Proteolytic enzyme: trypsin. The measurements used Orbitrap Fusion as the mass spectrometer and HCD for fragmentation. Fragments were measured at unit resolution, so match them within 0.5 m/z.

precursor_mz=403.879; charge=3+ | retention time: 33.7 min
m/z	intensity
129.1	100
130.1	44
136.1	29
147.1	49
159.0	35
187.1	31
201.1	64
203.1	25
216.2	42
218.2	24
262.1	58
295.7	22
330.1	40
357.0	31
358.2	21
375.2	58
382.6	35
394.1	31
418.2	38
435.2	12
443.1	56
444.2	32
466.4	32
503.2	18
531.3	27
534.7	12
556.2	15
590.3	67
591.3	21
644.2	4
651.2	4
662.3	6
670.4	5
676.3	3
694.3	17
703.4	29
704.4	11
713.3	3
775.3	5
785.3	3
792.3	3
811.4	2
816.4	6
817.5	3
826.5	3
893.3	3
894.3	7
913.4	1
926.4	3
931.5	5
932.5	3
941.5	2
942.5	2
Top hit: MM(+15.99)DLISKIDK, probability 0.80; or M(+15.99)MDLISKIDK, probability 0.15
Positional isomers that this scan does not fully resolve.
Precursor neutral mass: 1208.615 Da
Identified fragments (top candidate):
147.1  y1+
262.1  y2+
375.2  y3+
503.2  y4+
590.3  y5+
295.7  y5++
703.4  y6+
816.4  y7+
931.5  y8+
466.4  y8++
394.1  b3+
418.2  b7++
129.1  y1-H2O+
531.3  y9-NH3++ or y9-H2O++
591.3  y5+ M+1
704.4  y6+ M+1
817.5  y7+ M+1
932.5  y8+ M+1